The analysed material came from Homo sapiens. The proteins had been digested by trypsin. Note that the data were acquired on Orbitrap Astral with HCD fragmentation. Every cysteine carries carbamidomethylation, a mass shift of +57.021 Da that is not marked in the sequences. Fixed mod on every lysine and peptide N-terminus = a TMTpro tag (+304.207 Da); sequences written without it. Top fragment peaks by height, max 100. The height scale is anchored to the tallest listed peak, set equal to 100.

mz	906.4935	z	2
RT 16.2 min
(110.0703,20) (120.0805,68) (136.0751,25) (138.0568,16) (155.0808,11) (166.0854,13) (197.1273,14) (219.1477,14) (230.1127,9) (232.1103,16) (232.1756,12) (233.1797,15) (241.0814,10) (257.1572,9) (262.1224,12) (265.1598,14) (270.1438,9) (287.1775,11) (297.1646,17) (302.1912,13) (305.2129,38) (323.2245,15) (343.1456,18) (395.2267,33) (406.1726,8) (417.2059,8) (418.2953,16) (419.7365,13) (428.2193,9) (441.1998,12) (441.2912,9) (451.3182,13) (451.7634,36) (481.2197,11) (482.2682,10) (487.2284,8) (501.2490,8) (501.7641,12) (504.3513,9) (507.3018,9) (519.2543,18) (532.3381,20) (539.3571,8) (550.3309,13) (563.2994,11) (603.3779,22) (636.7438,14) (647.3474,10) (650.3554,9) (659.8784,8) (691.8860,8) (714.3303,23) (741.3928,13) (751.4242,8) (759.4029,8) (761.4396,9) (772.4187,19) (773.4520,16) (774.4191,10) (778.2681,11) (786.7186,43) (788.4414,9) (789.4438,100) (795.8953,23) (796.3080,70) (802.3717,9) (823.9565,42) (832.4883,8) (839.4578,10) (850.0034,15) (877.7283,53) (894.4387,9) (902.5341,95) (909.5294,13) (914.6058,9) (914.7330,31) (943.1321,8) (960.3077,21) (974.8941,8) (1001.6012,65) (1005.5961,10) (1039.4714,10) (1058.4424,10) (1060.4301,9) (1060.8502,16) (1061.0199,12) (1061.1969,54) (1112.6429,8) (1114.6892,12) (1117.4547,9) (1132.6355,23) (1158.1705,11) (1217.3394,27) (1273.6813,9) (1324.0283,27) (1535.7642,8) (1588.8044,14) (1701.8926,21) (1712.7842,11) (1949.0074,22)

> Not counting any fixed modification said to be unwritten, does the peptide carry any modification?
The answer is no.

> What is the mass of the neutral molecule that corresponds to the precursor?
Result 1810.972 Da; calc: (m/z − 1.00728) × 2.

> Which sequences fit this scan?
LNAGEIVIGDGGFVF, probability 99%

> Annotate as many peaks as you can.
789.4438 = b5, 902.5341 = b6, 120.0805 = immonium F, 1001.6012 = b7, 305.2129 = intact tag, 603.3779 = b3, 532.3381 = b2, 772.4187 = b5-NH3, 418.2953 = b1, 265.1598 = y2, 166.0854 = y1, 1114.6892 = b8, 504.3513 = a2